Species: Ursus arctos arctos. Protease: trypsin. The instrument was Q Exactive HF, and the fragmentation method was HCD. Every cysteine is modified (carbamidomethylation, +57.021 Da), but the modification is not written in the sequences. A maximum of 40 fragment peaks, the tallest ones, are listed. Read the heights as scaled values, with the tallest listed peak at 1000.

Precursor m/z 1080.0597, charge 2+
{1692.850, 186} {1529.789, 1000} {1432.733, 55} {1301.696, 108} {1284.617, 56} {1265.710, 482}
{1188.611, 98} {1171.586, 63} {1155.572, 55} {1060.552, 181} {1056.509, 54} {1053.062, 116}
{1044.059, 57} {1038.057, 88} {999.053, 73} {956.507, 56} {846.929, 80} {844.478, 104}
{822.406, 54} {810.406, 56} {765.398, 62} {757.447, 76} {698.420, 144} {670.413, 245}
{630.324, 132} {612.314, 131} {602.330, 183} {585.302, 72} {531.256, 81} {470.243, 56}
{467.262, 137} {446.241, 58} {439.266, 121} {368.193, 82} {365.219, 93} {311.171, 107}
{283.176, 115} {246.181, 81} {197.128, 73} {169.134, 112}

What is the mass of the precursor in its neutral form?
2158.105 Da, from (m/z − 1.00728) × 2.

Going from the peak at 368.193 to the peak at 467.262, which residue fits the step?
The difference is 99.069, which corresponds to valine (V), residue mass 99.068.

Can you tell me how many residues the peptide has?
It has 21 residues.

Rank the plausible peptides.
GVGGPVYPMLQSESSPVVEVK (confidence 0.99)

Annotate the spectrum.
ion	m/z
y14	1529.79
y6	670.41
y15	1692.85
a7	602.33
y10	1060.55
b6	467.26
b7	630.32
b7-18	612.31
a6	439.27
PV-28 internal	169.13
y12	1301.70
VGGP internal	311.17
y8	844.48
y11	1188.61
b5	368.19
y2	246.18
y15^2	846.93
y7	757.45
PV internal	197.13
y11-17	1171.59
y14^2	765.40
PMLQ internal	470.24
y13	1432.73

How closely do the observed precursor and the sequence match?
The theoretical value, m/z 1080.0563, yields a relative error of +3.2 ppm.

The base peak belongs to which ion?
m/z 1529.789 is y14: the last 14 residues (PMLQSESSPVVEVK), charge 1+.

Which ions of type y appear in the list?
y2, y6, y7, y8, y10, y11, y12, y13, y14 and y15.